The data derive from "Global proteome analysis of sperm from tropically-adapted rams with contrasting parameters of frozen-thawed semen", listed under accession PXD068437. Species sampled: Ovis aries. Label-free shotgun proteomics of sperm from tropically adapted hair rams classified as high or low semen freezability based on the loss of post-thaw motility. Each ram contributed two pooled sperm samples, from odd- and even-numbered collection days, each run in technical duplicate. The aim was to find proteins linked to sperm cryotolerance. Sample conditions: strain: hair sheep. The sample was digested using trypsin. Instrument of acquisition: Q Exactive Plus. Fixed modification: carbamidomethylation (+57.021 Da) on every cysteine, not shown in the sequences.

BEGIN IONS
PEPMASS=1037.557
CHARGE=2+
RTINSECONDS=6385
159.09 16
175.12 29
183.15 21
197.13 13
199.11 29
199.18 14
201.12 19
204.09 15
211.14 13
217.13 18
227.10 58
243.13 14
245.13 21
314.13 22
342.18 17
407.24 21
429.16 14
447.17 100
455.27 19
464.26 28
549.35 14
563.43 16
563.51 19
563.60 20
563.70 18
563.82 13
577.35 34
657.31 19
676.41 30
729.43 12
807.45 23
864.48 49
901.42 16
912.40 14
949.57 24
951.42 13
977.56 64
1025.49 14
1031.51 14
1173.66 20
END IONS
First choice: AVVHGIVMGIPVPFPIPESD (99%)
Modifications: none | Theoretical neutral mass: 2073.0969 Da | Bonds covered: 10 of 19 | Termini: one end was not made by the enzyme | Residues the ladder does not order: A1-H4, P11-V12, P13-F14, P15-I16, P17-D20
Peak assignments: 447.17 (y4), 657.31 (y6), 901.42 (y8), 407.24 (b4), 464.26 (b5), 577.35 (b6), 676.41 (b7), 807.45 (b8), 864.48 (b9), 977.56 (b10), 429.16 (y4-H2O), 949.57 (a10), 183.15 (internal IP-CO), 197.13 (internal PV), 199.11 (internal PE-CO), 211.14 (internal IP), 217.13 (internal PF-CO), 227.10 (internal PE), 245.13 (internal PF), 314.13 (internal PES), 342.18 (internal PFP), 455.27 (internal PFPI)